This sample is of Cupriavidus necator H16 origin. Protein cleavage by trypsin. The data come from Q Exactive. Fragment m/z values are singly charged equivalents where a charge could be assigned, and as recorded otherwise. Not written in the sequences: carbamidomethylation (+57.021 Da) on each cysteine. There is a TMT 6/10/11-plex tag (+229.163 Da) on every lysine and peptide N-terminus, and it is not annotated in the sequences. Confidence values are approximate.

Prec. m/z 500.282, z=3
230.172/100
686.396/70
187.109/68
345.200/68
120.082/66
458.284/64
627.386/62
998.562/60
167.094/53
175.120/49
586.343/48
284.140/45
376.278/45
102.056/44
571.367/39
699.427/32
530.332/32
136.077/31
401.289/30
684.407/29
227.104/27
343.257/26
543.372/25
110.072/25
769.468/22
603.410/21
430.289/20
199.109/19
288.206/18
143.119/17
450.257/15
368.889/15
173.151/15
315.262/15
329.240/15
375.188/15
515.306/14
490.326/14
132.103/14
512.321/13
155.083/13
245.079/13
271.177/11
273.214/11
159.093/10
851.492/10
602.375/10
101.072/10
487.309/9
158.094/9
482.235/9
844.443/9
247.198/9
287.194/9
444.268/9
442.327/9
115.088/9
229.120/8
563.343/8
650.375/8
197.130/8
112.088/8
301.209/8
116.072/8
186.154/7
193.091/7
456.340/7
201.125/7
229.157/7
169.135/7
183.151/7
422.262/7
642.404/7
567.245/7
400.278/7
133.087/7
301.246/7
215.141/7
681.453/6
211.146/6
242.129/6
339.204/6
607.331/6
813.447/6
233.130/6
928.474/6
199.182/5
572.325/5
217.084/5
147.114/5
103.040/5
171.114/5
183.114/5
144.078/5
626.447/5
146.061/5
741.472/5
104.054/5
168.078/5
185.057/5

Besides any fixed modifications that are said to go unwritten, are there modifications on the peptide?
Yes. Reportable: deamidation on N4.

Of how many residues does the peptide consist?
Its length is 11 residues.

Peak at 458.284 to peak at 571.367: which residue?
Here the gap is 113.083, a match for leucine or isoleucine (L/I) with its residue mass of 113.084.

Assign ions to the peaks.
y(1) (175.120), y(2) (288.206), y(3) (401.289), y(4) (530.332), y(5) (627.386), y(6) (684.407), y(7) (813.447), y(8) (928.474), b(1) (345.200), b(2) (458.284), b(3) (571.367), b(4) (686.396), y(1)-NH3 (158.094), y(2)-NH3 (271.177), y(4)-H2O (512.321), a(2) (430.289), a(3) (543.372), imm E (102.056), imm R-NH3 (112.088), cleaved tag (230.172)

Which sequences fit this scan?
1. DILN(deam)EGPEILR (near certain)

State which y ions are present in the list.
y1, y2, y3, y4, y5, y6, y7 and y8.

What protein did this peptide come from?
Ribulose bisphosphate carboxylase large chain, chromosomal (cbbL1, Q0K1E0), residues 438 to 448; the same sequence is also encoded elsewhere (other genes: 1).

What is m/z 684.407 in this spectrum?
The signal at m/z 684.407 corresponds to y(6), namely the last 6 residues (GPEILR), charge 1+.

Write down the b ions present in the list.
b1, b2, b3 and b4.